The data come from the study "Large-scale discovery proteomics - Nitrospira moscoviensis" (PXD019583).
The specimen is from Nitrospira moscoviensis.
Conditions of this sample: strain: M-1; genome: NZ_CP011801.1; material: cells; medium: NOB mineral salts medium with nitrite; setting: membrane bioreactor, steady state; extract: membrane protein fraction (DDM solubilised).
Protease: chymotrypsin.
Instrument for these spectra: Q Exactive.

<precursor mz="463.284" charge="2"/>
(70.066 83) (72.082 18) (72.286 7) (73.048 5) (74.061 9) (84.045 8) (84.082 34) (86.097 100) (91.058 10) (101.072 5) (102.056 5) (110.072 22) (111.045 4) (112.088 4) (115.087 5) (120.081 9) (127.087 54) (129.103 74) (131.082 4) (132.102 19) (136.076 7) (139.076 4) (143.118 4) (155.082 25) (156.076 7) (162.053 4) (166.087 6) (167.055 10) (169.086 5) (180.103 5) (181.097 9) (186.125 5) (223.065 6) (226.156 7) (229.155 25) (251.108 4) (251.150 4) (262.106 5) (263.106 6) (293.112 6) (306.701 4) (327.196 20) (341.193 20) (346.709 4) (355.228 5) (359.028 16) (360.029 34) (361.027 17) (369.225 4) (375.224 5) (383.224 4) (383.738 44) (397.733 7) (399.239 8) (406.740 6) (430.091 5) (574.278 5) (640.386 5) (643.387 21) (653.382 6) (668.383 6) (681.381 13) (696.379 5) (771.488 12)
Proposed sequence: GPKGRNAIL
Confidence: fairly high
Modifications: none
Chemical formula: C40H72N14O11
Bonds covered: 4 of 8
Taxon: Nitrospira moscoviensis
Observed mass: 924.553 Da
Marked peaks: 70.066 is immonium P | 84.082 is immonium K-NH3 | 86.097 is immonium L/I | 112.088 is immonium R-NH3 | 127.087 is a_2 | 132.102 is y_1 | 155.082 is b_2 | 341.193 is b_7++ | 397.733 is b_8++ | 643.387 is y_6 | 653.382 is a_7 | 681.381 is b_7 | 771.488 is y_7